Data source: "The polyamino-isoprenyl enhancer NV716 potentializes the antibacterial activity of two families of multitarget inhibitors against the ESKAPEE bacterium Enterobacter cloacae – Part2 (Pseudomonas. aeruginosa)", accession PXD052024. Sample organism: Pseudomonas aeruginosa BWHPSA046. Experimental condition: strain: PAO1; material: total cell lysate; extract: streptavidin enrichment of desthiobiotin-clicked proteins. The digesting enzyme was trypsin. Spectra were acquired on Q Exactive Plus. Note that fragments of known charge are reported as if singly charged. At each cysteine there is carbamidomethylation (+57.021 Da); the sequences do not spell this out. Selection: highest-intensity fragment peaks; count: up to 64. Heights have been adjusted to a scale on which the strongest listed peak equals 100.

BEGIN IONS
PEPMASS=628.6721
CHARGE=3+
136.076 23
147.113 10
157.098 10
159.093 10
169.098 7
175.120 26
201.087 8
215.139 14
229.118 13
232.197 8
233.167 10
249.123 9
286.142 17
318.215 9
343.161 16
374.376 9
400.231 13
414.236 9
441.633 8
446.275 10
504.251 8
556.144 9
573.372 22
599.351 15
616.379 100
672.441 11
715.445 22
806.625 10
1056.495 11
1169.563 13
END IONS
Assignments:
ion	m/z
y1	147.113
internal GV	157.098
internal AE	201.087
internal DL	229.118
b3	286.142
y2	318.215
b4	343.161
y3	446.275
y5-NH3	599.351
y5	616.379
y6	715.445
b11	1056.495
b12	1169.563
Leading candidate: GDLGVEIGDAELVGIQK[Carbamyl]K
Conf.: tentative